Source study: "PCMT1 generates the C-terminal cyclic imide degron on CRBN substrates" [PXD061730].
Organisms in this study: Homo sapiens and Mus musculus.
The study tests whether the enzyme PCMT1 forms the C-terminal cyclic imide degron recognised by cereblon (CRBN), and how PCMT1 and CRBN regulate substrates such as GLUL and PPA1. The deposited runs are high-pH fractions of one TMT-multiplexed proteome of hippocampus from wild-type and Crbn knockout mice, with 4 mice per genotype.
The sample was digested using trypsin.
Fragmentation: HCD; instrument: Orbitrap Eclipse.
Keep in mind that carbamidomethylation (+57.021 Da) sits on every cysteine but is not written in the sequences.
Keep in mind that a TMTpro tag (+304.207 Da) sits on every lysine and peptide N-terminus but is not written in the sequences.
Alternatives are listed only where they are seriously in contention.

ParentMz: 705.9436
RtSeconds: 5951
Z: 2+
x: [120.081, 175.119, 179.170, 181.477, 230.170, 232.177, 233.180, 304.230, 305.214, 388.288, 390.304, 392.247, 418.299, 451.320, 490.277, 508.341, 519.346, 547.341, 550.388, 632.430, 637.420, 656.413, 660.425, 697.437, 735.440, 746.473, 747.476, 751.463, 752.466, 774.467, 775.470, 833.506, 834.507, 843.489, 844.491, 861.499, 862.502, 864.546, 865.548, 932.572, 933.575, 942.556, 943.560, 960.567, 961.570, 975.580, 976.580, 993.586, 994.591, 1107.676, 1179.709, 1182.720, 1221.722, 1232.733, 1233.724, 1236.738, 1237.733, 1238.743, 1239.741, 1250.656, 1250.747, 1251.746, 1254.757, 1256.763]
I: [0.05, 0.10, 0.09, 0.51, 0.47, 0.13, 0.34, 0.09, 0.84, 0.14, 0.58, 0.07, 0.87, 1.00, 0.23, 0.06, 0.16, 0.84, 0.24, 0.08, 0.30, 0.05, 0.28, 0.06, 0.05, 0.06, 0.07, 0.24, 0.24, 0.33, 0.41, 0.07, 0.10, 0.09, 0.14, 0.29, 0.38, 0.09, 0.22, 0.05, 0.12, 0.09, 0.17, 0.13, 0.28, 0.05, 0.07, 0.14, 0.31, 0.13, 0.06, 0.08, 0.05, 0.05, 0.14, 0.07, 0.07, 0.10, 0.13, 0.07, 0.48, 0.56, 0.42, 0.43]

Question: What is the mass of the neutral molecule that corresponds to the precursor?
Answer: Subtract 1.00728 from the m/z and multiply the result by 2: 1409.873 Da.

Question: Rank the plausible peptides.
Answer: IELNSVK (0.99)

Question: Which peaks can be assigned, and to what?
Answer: 305.21: cleaved tag, 390.30: a1, 418.30: b1, 451.32: y1, 519.35: a2, 547.34: b2, 550.39: y2, 632.43: a3, 637.42: y3, 660.43: b3, 697.44: prec-NH3 2+, 746.47: a4, 751.46: y4, 774.47: b4, 833.51: a5, 843.49: b5-H2O, 861.50: b5, 864.55: y5, 932.57: a6, 942.56: b6-H2O, 960.57: b6, 975.58: y6-H2O, 993.59: y6

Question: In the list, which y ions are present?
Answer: y1, y2, y3, y4, y5 and y6.